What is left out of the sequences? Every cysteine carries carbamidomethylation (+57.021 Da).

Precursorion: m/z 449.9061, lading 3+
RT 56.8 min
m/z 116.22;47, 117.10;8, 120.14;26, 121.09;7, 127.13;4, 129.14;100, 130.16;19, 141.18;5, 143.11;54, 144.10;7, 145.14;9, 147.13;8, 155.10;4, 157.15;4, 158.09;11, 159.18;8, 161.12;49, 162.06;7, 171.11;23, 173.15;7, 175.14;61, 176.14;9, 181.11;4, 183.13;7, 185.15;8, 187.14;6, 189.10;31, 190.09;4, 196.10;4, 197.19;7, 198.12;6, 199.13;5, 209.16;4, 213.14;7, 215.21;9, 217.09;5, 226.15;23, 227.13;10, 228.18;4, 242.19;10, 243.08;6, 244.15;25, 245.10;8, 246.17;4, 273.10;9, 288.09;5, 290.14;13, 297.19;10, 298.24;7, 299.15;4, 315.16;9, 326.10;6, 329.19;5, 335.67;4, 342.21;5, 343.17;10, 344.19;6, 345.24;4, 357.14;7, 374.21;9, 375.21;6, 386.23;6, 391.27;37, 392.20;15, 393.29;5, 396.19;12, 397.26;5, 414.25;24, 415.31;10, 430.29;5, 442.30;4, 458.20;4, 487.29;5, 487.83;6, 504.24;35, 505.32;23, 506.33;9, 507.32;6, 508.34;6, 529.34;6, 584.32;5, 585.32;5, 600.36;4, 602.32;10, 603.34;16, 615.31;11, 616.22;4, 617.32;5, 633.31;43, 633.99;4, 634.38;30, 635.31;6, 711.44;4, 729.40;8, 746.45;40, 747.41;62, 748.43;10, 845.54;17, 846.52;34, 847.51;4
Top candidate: STADKVIELTDR (very high, 99%)
Explained intensity: 32%; Backbone bonds with an ion: 8 of 11; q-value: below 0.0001; Protein: sulfate adenylyltransferase (AB1Y20_018687, A0AB34JS56); Precursor neutral mass: 1346.696 Da; Order not shown by the fragments: S1-T2, A3-K5
Fragment assignments:
| m/z | ion |
|---|---|
| 157.15 | y(1)-18 |
| 158.09 | y(1)-17 |
| 161.12 | a(2) |
| 171.11 | b(2)-18 |
| 175.14 | y(1) |
| 189.10 | b(2) |
| 242.19 | b(3)-18 |
| 273.10 | y(2)-17 |
| 290.14 | y(2) |
| 357.14 | b(4)-18 |
| 391.27 | y(3) |
| 504.24 | y(4) |
| 602.32 | b(6) |
| 615.31 | y(5)-18 |
| 616.22 | y(5)-18 iso1 |
| 633.31 | y(5) |
| 729.40 | y(6)-17 |
| 746.45 | y(6) |
| 845.54 | y(7) |

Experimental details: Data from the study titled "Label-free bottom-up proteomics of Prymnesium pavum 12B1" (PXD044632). Species: Prymnesium parvum. The proteins had been digested by trypsin. Precursors were fragmented using HCD; instrument: Orbitrap Fusion. Low-resolution MS/MS; allow 0.5 m/z on fragment masses.